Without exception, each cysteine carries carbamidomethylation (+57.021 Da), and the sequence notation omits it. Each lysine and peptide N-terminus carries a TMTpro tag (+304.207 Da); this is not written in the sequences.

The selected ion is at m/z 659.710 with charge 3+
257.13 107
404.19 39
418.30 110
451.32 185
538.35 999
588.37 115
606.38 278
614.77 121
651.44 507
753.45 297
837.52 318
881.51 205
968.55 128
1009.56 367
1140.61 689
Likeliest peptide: LSTFQQMWISK
Assignment confidence: confident, 99%
Modifications: only the fixed ones; Molecular formula: C79[13C]14H147N17[15N]4O23S; Share of listed intensity explained: 97%; Backbone bonds with an ion: 9 of 10; Measured neutral mass: 1976.108 Da; Residues whose order the peaks leave open: S2-T3
Peak annotations:
| m/z | ion |
|---|---|
| 451.32 | y1 |
| 538.35 | y2 |
| 651.44 | y3 |
| 837.52 | y4 |
| 968.55 | y5 |
| 418.30 | b1 |
| 606.38 | b3 |
| 753.45 | b4 |
| 881.51 | b5 |
| 1009.56 | b6 |
| 1140.61 | b7 |
| 588.37 | b3-H2O |
| 257.13 | internal QQ |
| 404.19 | internal FQQ |

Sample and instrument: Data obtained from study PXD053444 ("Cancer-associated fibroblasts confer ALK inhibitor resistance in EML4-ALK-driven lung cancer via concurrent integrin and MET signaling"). The sample was obtained from Homo sapiens. Conditions of this sample: run type: fraction series; extract: whole proteome (no phospho-enrichment); tmt channels: vehicle (DMSO) or ALK inhibitor (AL1), monoculture or coculture with fibroblasts, 4 replicates each; fraction: 10. The digesting enzyme was trypsin. Mass spectrometer used: Q Exactive.